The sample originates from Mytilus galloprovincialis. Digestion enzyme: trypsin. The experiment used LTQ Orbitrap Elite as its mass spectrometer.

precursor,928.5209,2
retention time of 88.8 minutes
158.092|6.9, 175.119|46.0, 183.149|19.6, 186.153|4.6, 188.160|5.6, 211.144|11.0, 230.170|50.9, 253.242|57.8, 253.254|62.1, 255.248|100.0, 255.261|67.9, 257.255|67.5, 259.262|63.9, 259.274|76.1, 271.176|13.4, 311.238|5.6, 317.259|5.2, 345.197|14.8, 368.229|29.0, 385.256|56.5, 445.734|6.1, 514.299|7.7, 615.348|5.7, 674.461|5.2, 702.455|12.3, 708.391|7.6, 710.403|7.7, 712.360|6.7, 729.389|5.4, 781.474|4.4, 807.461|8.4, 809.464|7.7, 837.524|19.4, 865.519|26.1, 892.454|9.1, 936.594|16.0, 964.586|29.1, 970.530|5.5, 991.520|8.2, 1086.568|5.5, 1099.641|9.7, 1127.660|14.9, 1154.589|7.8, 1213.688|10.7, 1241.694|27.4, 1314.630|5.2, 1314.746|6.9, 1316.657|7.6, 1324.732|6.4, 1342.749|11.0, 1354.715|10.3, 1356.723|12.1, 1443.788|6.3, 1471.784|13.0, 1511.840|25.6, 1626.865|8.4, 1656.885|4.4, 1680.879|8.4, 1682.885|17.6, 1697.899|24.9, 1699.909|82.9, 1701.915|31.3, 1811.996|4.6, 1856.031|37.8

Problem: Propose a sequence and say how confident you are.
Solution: [TMT6plex]-DK[TMT6plex]YVYNTEPLR - firm

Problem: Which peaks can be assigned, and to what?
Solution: 385.256 [y3] | 230.170 [whole tag] | 175.119 [y1] | 1856.031 [parent] | 964.586 [b4] | 368.229 [y3-NH3] | 1241.694 [b6] | 865.519 [b3] | 1511.840 [y10] | 837.524 [a3] | 936.594 [a4] | 1127.660 [b5] | 345.197 [b1] | 271.176 [y2-NH3] | 1471.784 [b8] | 702.455 [b2] | 1342.749 [b7] | 892.454 [y7] | 991.520 [y8] | 1154.589 [y9] | 514.299 [y4] | 158.092 [y1-NH3] | 1314.746 [a7] | 712.360 [y6-NH3] | 1324.732 [b7-H2O] | 1443.788 [a8] | 615.348 [y5] | 729.389 [y6] | 674.461 [a2]

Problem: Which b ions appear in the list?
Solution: b1, b2, b3, b4, b5, b6, b7 and b8.

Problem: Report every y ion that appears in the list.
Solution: y1, y3, y4, y5, y6, y7, y8, y9 and y10.

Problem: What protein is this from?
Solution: Vitellogenin (MGAL_10B083961, A0A8B6F3S5), residues 476 to 486.